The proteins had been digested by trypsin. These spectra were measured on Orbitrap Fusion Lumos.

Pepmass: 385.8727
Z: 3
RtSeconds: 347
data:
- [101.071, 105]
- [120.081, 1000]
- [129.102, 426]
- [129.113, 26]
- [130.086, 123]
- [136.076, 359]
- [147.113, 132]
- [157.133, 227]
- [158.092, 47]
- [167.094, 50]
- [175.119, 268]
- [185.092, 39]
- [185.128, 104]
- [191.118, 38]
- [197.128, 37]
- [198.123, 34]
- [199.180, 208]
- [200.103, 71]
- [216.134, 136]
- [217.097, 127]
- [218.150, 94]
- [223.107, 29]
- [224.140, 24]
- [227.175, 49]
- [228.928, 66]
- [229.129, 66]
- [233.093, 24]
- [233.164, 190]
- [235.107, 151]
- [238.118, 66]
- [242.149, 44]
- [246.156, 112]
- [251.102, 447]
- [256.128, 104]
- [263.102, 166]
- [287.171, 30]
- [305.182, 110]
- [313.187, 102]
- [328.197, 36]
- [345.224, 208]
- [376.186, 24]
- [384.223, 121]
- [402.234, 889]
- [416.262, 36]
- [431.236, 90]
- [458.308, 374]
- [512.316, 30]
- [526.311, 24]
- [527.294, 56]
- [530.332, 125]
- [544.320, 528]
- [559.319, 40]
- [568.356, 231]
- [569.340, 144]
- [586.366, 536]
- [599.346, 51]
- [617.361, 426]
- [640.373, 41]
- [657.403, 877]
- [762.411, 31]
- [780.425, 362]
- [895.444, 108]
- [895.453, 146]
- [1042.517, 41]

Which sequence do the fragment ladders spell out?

From precursor m/z 385.8727 and charge 3+, the neutral mass comes to 1154.596 Da.

y ladder (C-terminus first), start = water + proton (19.018):
y1 147.113: +128.095 = K
y2 218.150: +71.037 = A
y3 305.182: +87.032 = S
y4 402.234: +97.052 = P
y5 530.332: +128.098 = K
y6 617.361: +87.029 = S
y7 780.425: +163.064 = Y
y8 895.453: +115.028 = D
y9 1042.517: +147.064 = F
Between the last y ion and the whole peptide (MH+): 113.09 = L/I

LFDYSKPSAK, calculated mass 1154.597 Da, is the peptide that was matched. The masses do not tell L from I, so that choice is not read from the ladders.

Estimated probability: 0.99
Peak labels: immonium F at 120.08; y4 at 402.23; y6 at 617.36; y1-H2O at 129.10; y7 at 780.43; immonium Y at 136.08; a2 at 233.16; y8 at 895.45; y1 at 147.11; y5 at 530.33; y1-NH3 at 130.09; y4-H2O at 384.22; y3 at 305.18; int PSA at 256.13; int SKP at 313.19; y2 at 218.15; int PSA-H2O at 238.12; y6-H2O at 599.35; y9 at 1042.52; y7-H2O at 762.41; y5-H2O at 512.32; y3-H2O at 287.17; b3 at 376.19